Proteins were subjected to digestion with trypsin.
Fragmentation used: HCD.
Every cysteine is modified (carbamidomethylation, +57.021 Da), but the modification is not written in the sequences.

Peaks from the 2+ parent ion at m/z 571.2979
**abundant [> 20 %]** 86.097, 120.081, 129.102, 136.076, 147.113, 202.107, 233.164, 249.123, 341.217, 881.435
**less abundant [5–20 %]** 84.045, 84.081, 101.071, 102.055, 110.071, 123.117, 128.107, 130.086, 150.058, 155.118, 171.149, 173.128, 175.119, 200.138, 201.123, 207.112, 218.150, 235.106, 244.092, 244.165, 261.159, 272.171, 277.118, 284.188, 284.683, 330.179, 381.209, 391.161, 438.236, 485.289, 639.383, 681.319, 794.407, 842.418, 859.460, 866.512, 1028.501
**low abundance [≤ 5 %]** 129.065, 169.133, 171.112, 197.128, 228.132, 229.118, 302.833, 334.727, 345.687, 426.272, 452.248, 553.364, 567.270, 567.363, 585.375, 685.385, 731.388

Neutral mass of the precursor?
By the relation M = (m/z − 1.00728) × 2, M is 1140.581 Da.

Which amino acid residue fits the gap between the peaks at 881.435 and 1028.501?
Observed 147.066, residue mass 147.068, matched to phenylalanine (F).

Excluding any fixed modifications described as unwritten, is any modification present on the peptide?
No.

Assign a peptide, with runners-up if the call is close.
IFSLNEGYAK
Probability correct: 0.99

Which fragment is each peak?
* 147.113 = y1
* 218.150 = y2
* 381.209 = y3
* 438.236 = y4
* 681.319 = y6
* 794.407 = y7
* 881.435 = y8
* 1028.501 = y9
* 261.159 = b2
* 129.102 = y1-H2O
* 130.086 = y1-NH3
* 200.138 = y2-H2O
* 201.123 = y2-NH3
* 330.179 = b3-H2O
* 233.164 = a2
* 207.112 = internal-FS-CO
* 228.132 = internal-LN
* 235.106 = internal-FS
* 244.092 = internal-NE
* 84.045 = E-H2O immonium
* 84.081 = K-NH3 immonium
* 86.097 = L/I immonium
* 102.055 = E immonium
* 120.081 = F immonium
* 136.076 = Y immonium

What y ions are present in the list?
y1, y2, y3, y4, y6, y7, y8 and y9.